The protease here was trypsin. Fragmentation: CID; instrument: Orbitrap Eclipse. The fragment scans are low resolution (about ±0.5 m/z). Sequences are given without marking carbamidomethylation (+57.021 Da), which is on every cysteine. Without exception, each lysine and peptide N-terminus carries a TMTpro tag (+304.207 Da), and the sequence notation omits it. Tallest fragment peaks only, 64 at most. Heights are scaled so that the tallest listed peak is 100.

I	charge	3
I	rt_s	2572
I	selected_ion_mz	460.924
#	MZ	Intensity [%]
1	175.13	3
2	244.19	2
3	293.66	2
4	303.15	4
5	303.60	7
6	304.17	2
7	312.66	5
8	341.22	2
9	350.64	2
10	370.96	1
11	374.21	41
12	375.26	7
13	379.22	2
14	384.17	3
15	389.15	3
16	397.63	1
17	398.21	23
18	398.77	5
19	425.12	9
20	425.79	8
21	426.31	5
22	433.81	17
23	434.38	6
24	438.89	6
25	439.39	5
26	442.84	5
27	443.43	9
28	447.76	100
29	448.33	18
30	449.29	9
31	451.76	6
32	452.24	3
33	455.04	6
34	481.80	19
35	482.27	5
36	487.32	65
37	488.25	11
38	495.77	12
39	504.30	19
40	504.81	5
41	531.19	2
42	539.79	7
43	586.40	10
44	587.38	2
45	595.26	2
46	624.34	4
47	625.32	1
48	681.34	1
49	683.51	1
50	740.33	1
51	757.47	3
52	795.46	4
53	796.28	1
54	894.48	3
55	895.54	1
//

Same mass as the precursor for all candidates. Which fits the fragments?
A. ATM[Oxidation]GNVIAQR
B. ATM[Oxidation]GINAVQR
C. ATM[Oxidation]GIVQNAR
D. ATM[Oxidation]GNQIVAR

Result: A, ATM[Oxidation]GNVIAQR.

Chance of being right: 99%
Marked peaks: y1 (175.13) | y4++ (244.19) | y2 (303.15) | y3 (374.21) | y3 isotope (375.26) | y7++ (379.22) | b5++ (398.21) | b6-H2O++ (438.89) | b6++ (447.76) | y4 (487.32) | y4 isotope (488.25) | b7-H2O++ or b7-NH3++ (495.77) | b7++ (504.30) | b8++ (539.79) | y5 (586.40) | y5 isotope (587.38) | b3 (624.34) | b3 isotope (625.32) | y7 (757.47) | b5 (795.46) | b5 isotope (796.28) | b6 (894.48) | b6 isotope (895.54)